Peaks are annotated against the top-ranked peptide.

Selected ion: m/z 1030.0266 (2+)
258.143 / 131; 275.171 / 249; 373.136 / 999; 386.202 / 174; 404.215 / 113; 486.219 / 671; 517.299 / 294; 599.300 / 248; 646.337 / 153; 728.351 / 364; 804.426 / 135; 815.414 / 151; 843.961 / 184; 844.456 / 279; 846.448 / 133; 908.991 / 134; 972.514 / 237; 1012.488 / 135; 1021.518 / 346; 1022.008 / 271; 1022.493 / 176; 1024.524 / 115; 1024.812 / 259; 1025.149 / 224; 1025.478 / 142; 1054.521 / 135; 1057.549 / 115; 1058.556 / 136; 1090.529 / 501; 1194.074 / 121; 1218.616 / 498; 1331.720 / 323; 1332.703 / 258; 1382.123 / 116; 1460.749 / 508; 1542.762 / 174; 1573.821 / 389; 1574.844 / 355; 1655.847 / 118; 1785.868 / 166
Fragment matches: 275.171 [y2 +QK], 404.215 [y3 +E], 517.299 [y4 +L], 646.337 [y5 +E], 846.448 [y7 +SL], 1090.529 [y9 +DE], 1218.616 [y10 +K], 1331.720 [y11 +L], 1460.749 [y12 +E], 1573.821 [y13 +I], 843.961 [y14^2+ +I], 972.514 [y16^2+ +QE], 373.136 [b3 +DQE], 486.219 [b4 +I], 599.300 [b5 +I], 728.351 [b6 +E], 1542.762 [b13], 1655.847 [b14 +L], 258.143 [y2-NH3], 386.202 [y3-H2O], 1021.518 [precursor-NH3^2+], 844.456 [y14^2+ M+1]
Proposed peptides:
* DQEIIELKDESLELEQK [0.99]
Elemental formula: C88H147N21O35 | Calculated mass: 2058.0368 Da | Precursor error: +0.9 ppm | Share of listed intensity explained: 69% | From protein: Response regulator FrzS (frzS, Q1D4U9) | Measured neutral mass: 2058.039 Da | Residues the ladder does not order: Q2-E3, D9-E10, S11-L12, Q16-K17

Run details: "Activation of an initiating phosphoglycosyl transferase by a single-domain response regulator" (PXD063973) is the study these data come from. This one is from Myxococcus xanthus DK 1622. Cells grown exponentially in 1% CTT broth; whole-cell SLS lysis, trypsin digest and DIA, or biotin labelling, streptavidin pull-down and on-bead digest with DDA; nanoLC C18, Orbitrap Exploris 480, HCD. Experimental condition: strain: DK1622 background; material: cells. The proteins had been digested by trypsin. Precursors were fragmented using HCD; instrument: Orbitrap Exploris 480.